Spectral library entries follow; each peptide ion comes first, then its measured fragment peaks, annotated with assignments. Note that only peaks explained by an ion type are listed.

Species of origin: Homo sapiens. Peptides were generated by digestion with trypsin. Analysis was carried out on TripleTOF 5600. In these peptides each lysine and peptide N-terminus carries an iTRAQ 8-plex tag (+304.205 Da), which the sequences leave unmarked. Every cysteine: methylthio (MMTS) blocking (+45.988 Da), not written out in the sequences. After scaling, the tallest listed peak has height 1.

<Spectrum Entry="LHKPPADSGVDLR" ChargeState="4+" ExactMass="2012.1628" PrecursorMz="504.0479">
<mzs>110.073 175.122 288.204 305.214 381.174 390.297 403.231 418.293 555.354 646.351 832.403 987.640 1026.515</mzs>
<intensities>0.92 0.35 1.00 0.38 0.09 0.10 0.07 0.67 0.11 0.28 0.09 0.15 0.16</intensities>
<ion>"Imm-H" "y1" "y2" "intact tag" "PPAD internal" "a1" "y3" "b1" "b2" "y6" "y8" "b3" "y10"</ion>
</Spectrum>
Match confidence: very high

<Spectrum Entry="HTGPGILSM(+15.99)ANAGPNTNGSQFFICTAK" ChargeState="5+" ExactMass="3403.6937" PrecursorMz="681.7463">
<mzs>155.083 173.094 212.104 235.075 269.126 272.161 305.214 313.152 414.280 442.276 451.317 522.346 525.303 543.311 582.320 600.342 623.405 700.379 764.387 772.403 867.488 867.497 885.494 980.582 1067.622</mzs>
<intensities>0.13 0.09 0.11 0.10 0.11 0.11 0.24 0.13 0.11 0.27 1.00 0.40 0.34 0.09 0.09 0.13 0.43 0.09 0.06 0.43 0.18 0.37 0.17 0.18 0.11</intensities>
<ion>"GP internal" "TA internal" "PN internal" "SM(+15.99) internal" "GPN internal" "b2 2+" "intact tag" "PNT internal" "a1" "b1" "y1" "y2" "b2-H2O" "b2" "b3-H2O" "b3" "y3" "b11 2+" "b13 2+" "y4" "y5-H2O" "b6" "y5" "b7" "b8"</ion>
</Spectrum>
Match confidence: very high

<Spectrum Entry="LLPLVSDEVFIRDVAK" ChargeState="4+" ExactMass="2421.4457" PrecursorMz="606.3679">
<mzs>183.148 201.122 211.145 229.115 305.209 310.213 332.107 390.299 418.295 431.178 451.317 503.382 522.352 531.378 621.420 628.428 736.447 741.514 840.587 898.005 1152.700 1380.814 1663.941 1681.945</mzs>
<intensities>0.18 0.02 0.15 0.02 0.11 0.02 0.05 0.07 0.74 0.03 0.10 0.07 0.10 1.00 0.03 0.06 0.02 0.22 0.04 0.02 0.09 0.07 0.03 0.10</intensities>
<ion>"LP-CO internal" "EV-CO internal" "LP internal" "EV internal" "intact tag" "PLV internal" "SDE internal" "a1" "b1" "VSDE internal" "y1" "a2" "y2" "b2" "y3" "b3" "y4" "b4" "b5" "y13 2+" "y7" "y9" "y12-H2O" "y12"</ion>
</Spectrum>
Match confidence: very high

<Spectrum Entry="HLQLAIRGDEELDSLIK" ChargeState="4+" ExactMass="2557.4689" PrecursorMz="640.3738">
<mzs>110.072 221.638 242.148 305.210 414.274 440.278 442.270 451.316 555.364 564.398 719.413 783.941 840.471 932.491 933.007 1794.958 1881.992</mzs>
<intensities>0.24 0.06 0.04 0.12 0.05 0.09 0.26 1.00 0.04 0.51 0.04 0.10 0.04 0.15 0.06 0.09 0.05</intensities>
<ion>"Imm-H" "b1 2+" "LQ internal" "intact tag" "a1" "y5 2+" "b1" "y1" "b2" "y2" "b10 2+" "b11 2+" "b12 2+" "b14-H2O 2+" "b14-NH3 2+" "b13" "b14"</ion>
</Spectrum>
Match confidence: very high